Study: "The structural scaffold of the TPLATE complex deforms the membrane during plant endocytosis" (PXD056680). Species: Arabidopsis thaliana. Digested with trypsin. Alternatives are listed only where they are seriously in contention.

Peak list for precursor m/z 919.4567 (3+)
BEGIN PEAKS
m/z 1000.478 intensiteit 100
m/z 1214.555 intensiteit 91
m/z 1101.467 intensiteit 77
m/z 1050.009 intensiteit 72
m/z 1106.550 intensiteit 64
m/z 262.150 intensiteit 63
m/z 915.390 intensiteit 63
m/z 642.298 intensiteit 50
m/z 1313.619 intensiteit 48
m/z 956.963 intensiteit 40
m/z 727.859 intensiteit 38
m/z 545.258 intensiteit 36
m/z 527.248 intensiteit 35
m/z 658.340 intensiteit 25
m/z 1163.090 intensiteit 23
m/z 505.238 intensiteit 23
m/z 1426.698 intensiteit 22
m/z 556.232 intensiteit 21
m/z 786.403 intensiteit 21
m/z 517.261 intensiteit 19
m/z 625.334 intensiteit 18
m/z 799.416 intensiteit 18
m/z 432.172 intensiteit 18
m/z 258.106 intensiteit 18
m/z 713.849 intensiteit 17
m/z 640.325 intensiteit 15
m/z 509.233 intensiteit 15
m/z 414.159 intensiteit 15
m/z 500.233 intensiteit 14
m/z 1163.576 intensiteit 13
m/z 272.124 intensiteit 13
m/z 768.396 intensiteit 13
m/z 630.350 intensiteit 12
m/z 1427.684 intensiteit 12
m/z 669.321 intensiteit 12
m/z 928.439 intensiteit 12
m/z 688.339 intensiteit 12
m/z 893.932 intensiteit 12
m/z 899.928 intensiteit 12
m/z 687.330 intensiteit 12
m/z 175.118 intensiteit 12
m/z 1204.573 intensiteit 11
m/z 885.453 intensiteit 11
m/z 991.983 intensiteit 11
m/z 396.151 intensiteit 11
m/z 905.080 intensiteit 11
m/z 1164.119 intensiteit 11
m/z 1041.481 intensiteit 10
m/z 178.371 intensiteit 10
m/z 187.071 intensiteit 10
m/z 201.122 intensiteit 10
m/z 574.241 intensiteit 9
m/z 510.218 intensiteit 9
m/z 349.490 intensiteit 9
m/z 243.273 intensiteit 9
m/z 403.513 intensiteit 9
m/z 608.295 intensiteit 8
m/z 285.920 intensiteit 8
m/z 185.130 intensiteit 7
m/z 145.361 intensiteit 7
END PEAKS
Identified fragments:
y1 +R 175.118
y2 +S 262.150
y5 +GAD 505.238
y6 +H 642.298
y9 +SAD 915.390
y10 +W 1101.467
y11 +L 1214.555
y12 +V 1313.619
y13 +L 1426.698
y13++ 713.849
y17++ 899.928
y18++ +G 928.439
y19++ +G 956.963
y20++ +S 1000.478
y21++ +V 1050.009
y22++ +L 1106.550
y23++ +L 1163.090
b5 432.172
b6 +L 545.258
b7 +L 658.340
y21-NH3++ 1041.481
b5-H2O 414.159
b6-H2O 527.248
b7-H2O 640.325
a6 517.261
AL internal 185.130
GE internal 187.071
GEA internal 258.106
Top hit: SSGEALLVSGGSDGLLVLWSADHGADSR - 0.99
PTMs: none; Formula: C117H186N34O43; Monoisotopic mass: 2755.3413 Da; Mass error: +2.5 ppm; Share of listed intensity explained: 71%; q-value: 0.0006; Measured neutral mass: 2755.348 Da